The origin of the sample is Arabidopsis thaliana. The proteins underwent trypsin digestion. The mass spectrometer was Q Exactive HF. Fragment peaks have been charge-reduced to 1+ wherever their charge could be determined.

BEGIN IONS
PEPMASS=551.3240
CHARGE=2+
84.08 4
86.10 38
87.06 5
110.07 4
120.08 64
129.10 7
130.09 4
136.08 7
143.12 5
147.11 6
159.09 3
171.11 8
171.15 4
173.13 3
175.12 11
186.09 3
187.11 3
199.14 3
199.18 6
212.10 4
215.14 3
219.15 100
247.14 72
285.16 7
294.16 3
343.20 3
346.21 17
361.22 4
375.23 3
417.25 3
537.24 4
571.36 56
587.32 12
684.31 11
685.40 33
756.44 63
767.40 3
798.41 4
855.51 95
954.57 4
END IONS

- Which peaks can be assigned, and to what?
  175.12 y1, 361.22 y3, 571.36 y5, 685.40 y6, 343.20 y6^2, 756.44 y7, 855.51 y8, 954.57 y9, 247.14 b2, 346.21 b3, 417.25 b4, 219.15 a2, 143.12 int. VA-CO, 171.11 int. VA, 171.15 int. VV-CO, 186.09 int. AN, 187.11 int. SV, 199.14 int. VV, 212.10 int. NP, 285.16 int. VAN, 86.10 imm. L/I, 87.06 imm. N, 120.08 imm. F

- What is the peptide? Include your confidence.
  FVVANPLSVR - high, 99%